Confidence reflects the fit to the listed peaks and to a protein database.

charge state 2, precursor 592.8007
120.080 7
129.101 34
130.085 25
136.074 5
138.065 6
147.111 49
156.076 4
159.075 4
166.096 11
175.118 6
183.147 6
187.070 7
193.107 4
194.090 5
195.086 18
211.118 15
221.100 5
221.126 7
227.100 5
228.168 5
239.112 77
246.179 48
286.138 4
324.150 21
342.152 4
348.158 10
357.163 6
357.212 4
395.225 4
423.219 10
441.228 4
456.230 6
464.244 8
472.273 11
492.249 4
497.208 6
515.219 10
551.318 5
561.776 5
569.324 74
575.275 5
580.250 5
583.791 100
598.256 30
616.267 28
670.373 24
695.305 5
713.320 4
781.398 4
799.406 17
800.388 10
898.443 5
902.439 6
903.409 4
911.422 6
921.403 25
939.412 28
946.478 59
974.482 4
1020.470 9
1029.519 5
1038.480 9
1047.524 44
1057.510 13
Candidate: HTFETPPEVK (99%)
Modified residues: none | Elemental formula: C54H81N13O17 | Theoretical neutral mass: 1183.5873 Da | Error: -0.4 ppm | Measured neutral mass: 1183.587 Da | Peptide ends: one end was not made by the enzyme
Peak labels: {"y1": 147.111, "y2": 246.179, "y4": 472.273, "y5": 569.324, "y6": 670.373, "y7": 799.406, "y8": 946.478, "y9": 1047.524, "b2": 239.112, "b4": 515.219, "b5": 616.267, "b6": 713.320, "b6(2+)": 357.163, "b8": 939.412, "b9": 1038.480, "y1-H2O": 129.101, "y1-NH3": 130.085, "y2-H2O": 228.168, "y3-H2O": 357.212, "y5-H2O": 551.318, "y7-H2O": 781.398, "y9-H2O": 1029.519, "b2-H2O": 221.100, "b4-H2O": 497.208, "b5-H2O": 598.256, "b6-H2O": 695.305, "b6-H2O(2+)": 348.158, "b8-H2O": 921.403, "b9-H2O": 1020.470, "a2": 211.118, "a8": 911.422, "p-H2O(2+)": 583.791, "int PE": 227.100, "int PPE": 324.150, "int PPEV": 423.219, "imm(F)": 120.080}

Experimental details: Cleavage enzyme: trypsin. Spectra from Orbitrap Exploris 480, fragmentation method HCD.